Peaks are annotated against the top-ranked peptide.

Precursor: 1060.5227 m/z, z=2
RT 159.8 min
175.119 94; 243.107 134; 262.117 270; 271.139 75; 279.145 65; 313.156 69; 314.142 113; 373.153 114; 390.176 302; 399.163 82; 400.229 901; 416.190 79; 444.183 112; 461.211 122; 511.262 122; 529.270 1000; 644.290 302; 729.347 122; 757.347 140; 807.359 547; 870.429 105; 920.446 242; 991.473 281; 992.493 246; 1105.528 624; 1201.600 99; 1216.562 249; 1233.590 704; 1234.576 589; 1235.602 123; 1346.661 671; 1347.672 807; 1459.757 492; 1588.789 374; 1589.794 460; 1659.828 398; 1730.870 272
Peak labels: 175.119 [y1 +R], 400.229 [y3 +PQ], 529.270 [y4 +E], 644.290 [y5 +D], 807.359 [y6 +Y], 920.446 [y7 +I], 991.473 [y8 +A], 1105.528 [y9 +N], 1233.590 [y10 +Q], 1346.661 [y11 +L], 1459.757 [y12 +L], 1588.789 [y13 +E], 1659.828 [y14 +A], 1730.870 [y15 +A], 262.117 [b2 +FN], 390.176 [b3 +Q], 461.211 [b4 +A], 511.262 [y4-H2O], 1216.562 [y10-NH3], 373.153 [b3-NH3], 444.183 [b4-NH3], 757.347 [b7-NH3], 870.429 [b8-NH3], 243.107 [internal-NQ], 271.139 [internal-QAA], 314.142 [internal-NQA], 1347.672 [y11 13C], 1589.794 [y13 13C]
Suggested sequence: FNQAAELLQNAIYDEPQR
Estimated confidence: 99%
Intensity explained: 87%
Cleavages seen: 15 of 17
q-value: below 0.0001
Species: Pseudomonas aeruginosa

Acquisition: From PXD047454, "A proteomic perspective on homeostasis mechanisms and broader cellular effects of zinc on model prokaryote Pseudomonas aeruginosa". The sample derives from Pseudomonas aeruginosa PAO1. The sample: material: cells; medium: M9 minimal medium; time: 16 h (mid-log phase). Protease: trypsin. Spectrometer: Q Exactive.